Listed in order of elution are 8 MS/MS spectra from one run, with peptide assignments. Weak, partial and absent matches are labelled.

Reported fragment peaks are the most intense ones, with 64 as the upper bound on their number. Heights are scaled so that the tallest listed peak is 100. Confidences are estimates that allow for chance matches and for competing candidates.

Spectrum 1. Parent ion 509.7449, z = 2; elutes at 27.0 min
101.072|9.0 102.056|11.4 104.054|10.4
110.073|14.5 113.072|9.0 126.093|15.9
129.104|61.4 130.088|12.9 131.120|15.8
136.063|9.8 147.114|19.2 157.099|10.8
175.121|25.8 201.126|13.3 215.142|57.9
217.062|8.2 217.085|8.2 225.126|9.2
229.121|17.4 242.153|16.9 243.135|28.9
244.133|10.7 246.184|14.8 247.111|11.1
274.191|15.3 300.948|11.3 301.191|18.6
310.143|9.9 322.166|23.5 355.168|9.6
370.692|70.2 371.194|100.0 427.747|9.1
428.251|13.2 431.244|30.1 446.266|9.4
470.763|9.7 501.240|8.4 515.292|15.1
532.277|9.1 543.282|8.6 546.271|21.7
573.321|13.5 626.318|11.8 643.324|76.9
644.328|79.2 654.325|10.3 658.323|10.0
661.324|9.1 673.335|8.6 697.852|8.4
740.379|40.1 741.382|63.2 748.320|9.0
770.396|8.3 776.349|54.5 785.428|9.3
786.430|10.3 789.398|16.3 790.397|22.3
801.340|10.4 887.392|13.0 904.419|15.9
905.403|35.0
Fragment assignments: 246.184: y2; 532.277: y5; 661.324: y6; 776.349: y7; 905.403: y8; 243.135: b2; 887.392: y8-18; 225.126: b2-18; 215.142: a2; 102.056: Imm-E
Peptide: LEDENGDKV [80%]

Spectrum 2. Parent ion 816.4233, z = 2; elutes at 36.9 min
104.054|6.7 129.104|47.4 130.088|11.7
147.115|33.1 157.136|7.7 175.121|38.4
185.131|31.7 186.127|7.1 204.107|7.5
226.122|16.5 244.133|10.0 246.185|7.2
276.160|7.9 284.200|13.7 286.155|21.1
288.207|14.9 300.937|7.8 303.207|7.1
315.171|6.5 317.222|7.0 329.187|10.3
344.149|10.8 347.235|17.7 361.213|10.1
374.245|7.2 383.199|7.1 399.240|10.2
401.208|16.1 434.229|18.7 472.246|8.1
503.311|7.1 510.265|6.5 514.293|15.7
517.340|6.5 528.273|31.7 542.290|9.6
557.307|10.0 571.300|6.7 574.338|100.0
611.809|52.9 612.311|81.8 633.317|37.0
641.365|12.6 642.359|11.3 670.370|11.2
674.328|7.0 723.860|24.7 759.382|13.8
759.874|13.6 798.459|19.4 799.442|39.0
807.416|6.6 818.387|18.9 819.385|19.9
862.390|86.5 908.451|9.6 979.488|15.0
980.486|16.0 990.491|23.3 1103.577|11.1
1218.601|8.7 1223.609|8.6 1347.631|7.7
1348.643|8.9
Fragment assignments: 147.115: y1; 276.160: y2; 434.229: y4; 862.390: y8; 990.491: y9; 1103.577: y10; 1218.601: y11; 1347.631: y12; 674.328: y12(2+); 723.860: y13(2+); 759.382: y14(2+); 185.131: b2; 284.200: b3; 528.273: b5; 641.365: b6; 129.104: y1-18; 130.088: y1-17; 329.187: y3-18; 510.265: b5-18; 157.136: a2; 807.416: precursor-17(2+); 344.149: internal VED; 1348.643: y12+i
Peptide: IAVEDLKPSEDSAEK as its M+1 isotope [99%]

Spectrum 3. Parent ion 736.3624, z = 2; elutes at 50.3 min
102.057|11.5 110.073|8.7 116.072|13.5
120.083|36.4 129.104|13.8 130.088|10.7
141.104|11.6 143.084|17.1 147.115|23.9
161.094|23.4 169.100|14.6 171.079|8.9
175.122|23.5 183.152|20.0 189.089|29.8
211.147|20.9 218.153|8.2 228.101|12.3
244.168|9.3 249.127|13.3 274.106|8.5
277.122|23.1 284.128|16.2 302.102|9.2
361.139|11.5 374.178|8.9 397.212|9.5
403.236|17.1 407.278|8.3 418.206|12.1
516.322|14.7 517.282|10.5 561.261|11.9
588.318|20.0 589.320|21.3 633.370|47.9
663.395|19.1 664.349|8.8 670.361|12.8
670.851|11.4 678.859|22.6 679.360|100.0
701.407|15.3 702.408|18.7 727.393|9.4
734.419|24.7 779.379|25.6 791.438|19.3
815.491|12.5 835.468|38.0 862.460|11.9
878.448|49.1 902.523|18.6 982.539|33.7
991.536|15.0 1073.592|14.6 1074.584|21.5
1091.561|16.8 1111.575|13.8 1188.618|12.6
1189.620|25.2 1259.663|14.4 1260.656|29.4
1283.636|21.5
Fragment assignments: 147.115: y1; 633.370: y5; 734.419: y6; 835.468: y7; 982.539: y8; 1111.575: y9; 1283.636: y11; 189.089: b2; 361.139: b4; 129.104: y1-18; 130.088: y1-17; 171.079: b2-18; 228.101: b3-18; 161.094: a2; 274.106: internal TGD; 302.102: internal GDE; 374.178: internal PEF; 102.057: Imm-E; 120.083: Imm-F
Peptide: STGDEFTTPEFIK [99%]

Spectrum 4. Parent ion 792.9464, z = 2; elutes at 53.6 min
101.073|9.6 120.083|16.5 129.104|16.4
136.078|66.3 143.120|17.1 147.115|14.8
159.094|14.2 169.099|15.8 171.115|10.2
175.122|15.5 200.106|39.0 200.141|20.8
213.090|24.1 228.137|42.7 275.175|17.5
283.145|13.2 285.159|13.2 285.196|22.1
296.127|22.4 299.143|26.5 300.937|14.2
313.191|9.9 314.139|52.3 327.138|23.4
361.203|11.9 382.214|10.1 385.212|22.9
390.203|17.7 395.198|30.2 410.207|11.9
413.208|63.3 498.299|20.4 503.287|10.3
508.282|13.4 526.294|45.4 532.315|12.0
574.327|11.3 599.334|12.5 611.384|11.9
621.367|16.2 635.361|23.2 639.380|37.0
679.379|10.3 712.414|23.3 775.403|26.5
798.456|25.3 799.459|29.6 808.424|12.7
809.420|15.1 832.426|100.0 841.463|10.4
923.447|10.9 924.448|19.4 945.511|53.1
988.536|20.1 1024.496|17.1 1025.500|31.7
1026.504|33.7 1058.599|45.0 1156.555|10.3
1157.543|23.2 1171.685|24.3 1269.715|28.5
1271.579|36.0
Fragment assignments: 175.122: y1; 599.334: y5; 712.414: y6; 841.463: y7; 988.536: y8; 1269.715: y11; 635.361: y11(2+); 228.137: b2; 395.198: b4-17; 200.141: a2; 120.083: Imm-F
Peptide: NLSPALFEIHSLSR as its M+1 isotope [95%]
Likely co-fragmented peptide: PDTVILLGGGSALDAGK [z=2] - 147.115: y1; 213.090: b2; 275.175: y3; 314.139: b3; 390.203: y4; 413.208: b4; 503.287: y5; 526.294: b5; 574.327: y6; 639.380: b6; 775.403: y9; 832.426: y10; 945.511: y11; 1058.599: y12; 1171.685: y13

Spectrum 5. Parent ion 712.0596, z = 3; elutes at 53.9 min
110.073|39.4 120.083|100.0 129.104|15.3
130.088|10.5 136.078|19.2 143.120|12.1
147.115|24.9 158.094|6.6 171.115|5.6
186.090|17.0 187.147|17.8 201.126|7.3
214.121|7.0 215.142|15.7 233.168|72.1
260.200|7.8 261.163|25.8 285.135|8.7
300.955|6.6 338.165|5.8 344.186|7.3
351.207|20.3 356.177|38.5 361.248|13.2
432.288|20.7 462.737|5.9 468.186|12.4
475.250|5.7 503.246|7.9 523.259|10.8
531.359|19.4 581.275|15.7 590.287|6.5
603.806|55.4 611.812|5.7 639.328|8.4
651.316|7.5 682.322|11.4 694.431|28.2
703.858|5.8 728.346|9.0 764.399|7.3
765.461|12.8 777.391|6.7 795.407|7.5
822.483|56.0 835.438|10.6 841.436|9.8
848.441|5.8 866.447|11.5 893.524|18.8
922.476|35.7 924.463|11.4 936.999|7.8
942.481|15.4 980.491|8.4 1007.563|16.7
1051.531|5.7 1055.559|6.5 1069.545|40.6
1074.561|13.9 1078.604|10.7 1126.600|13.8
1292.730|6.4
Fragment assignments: 147.115: y1; 260.200: y2; 361.248: y3; 432.288: y4; 531.359: y5; 694.431: y6; 765.461: y7; 822.483: y8; 893.524: y9; 1007.563: y10; 1078.604: y11; 1292.730: y13; 936.999: y18(2+); 261.163: b2; 728.346: b6; 841.436: b7; 942.481: b8; 1055.559: b9; 1126.600: b10; 129.104: y1-18; 130.088: y1-17; 924.463: b8-18; 462.737: b8-18(2+); 233.168: a2; 143.120: internal VA-28; 158.094: internal AN-28; 171.115: internal VA; 186.090: internal AN; 187.147: internal IT-28; 201.126: internal LS; 215.142: internal IT; 110.073: Imm-H; 120.083: Imm-F; 136.078: Imm-Y
Peptide: FLSNEHITIANAGAYVATLK as its M+1 isotope [99%]

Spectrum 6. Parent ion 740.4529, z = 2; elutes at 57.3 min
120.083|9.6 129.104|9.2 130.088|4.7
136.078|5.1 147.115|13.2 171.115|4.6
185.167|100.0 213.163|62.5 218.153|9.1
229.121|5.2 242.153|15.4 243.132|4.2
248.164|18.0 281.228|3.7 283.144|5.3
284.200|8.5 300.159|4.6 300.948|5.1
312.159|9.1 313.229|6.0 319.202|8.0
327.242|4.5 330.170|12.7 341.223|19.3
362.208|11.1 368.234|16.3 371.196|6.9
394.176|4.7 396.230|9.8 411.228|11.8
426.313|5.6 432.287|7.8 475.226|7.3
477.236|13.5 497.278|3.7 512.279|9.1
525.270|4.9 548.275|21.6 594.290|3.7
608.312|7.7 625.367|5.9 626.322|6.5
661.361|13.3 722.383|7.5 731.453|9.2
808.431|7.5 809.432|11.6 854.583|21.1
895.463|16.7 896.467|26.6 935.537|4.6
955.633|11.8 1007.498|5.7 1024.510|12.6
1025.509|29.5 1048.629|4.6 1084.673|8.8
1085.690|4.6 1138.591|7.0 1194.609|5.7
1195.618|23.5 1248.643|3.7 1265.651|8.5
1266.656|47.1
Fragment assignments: 147.115: y1; 218.153: y2; 319.202: y3; 432.287: y4; 854.583: y8; 955.633: y9; 1084.673: y10; 283.144: b3; 396.230: b4; 525.270: b5; 626.322: b6; 935.537: b9; 129.104: y1-18; 130.088: y1-17; 608.312: b6-18; 368.234: a4; 497.278: a5; 731.453: precursor-18(2+)
Peptide: KN[-17.0265]GIETPVLILTAK [70%]

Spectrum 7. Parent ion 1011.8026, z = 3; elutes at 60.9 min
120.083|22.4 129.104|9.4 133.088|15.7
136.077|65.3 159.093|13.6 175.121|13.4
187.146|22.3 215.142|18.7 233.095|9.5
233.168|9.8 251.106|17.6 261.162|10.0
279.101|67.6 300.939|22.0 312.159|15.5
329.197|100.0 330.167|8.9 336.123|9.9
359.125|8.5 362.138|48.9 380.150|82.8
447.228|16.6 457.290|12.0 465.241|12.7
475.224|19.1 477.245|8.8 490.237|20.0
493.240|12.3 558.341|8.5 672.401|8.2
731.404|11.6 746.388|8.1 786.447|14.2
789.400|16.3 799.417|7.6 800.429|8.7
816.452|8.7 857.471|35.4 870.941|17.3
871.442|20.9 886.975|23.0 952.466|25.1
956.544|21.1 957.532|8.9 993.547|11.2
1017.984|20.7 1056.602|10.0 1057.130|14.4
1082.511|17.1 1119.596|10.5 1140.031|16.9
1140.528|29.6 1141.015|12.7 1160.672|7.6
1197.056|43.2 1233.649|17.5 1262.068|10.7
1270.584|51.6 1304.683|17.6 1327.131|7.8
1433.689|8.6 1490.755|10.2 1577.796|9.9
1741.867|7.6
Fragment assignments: 175.121: y1; 329.197: y3; 457.290: y4; 558.341: y5; 857.471: y8; 956.544: y9; 1119.596: y10; 1233.649: y11; 1304.683: y12; 1490.755: y13; 1577.796: y14; 789.400: y14(2+); 870.941: y15(2+); 952.466: y16(2+); 1017.984: y17(2+); 1082.511: y18(2+); 1140.031: y19(2+); 1197.056: y20(2+); 1270.584: y21(2+); 1327.131: y22(2+); 279.101: b2; 380.150: b3; 493.240: b4; 1262.068: y21-17(2+); 362.138: b3-18; 475.224: b4-18; 251.106: a2; 465.241: a4; 187.146: internal TL-28; 215.142: internal TL; 233.168: internal LF-28; 261.162: internal LF; 312.159: internal DTL-18; 330.167: internal DTL; 359.125: internal NDE; 490.237: internal LFND; 120.083: Imm-F; 136.077: Imm-Y; 159.093: Imm-W; 871.442: y15(2+)+i; 1140.528: y19(2+)+i
Peptide: YDTLFNDEMYYSWANYVANNTKPGR as its M+1 isotope [99%]

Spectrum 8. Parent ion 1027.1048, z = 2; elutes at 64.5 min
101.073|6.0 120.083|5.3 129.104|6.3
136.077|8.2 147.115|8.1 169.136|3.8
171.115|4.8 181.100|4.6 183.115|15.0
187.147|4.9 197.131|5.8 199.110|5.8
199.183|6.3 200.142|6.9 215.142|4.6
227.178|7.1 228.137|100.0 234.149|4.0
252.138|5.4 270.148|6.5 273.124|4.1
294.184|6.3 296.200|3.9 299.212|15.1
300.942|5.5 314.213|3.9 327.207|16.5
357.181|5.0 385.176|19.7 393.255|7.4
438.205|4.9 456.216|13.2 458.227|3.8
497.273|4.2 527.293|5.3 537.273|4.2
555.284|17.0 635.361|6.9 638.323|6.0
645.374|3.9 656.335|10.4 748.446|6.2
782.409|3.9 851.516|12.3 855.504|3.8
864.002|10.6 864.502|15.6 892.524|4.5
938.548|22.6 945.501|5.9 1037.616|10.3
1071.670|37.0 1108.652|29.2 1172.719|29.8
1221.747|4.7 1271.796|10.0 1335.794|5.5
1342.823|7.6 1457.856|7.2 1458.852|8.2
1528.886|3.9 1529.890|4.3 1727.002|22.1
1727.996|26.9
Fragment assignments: 147.115: y1; 635.361: y6; 748.446: y7; 1071.670: y10; 228.137: b3; 327.207: b4; 129.104: y1-18; 101.073: a2; 200.142: a3; 299.212: a4; 296.200: internal VVP; 357.181: internal DAVA; 120.083: Imm-F
Peptide: GAVVPTVDAVAPLIINFAGVK as its M+2 isotope [50%]

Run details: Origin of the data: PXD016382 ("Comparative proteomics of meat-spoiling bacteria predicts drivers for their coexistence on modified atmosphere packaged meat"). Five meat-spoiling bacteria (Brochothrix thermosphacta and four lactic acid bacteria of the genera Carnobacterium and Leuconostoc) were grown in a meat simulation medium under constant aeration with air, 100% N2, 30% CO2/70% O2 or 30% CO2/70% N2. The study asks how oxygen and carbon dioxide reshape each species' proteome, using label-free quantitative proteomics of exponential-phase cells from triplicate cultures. Sample details: material: bacterial cells; medium: meat simulation medium; time: exponential growth phase. Peptides were produced with trypsin as the protease. MS/MS on Q Exactive HF-X, fragmentation by HCD.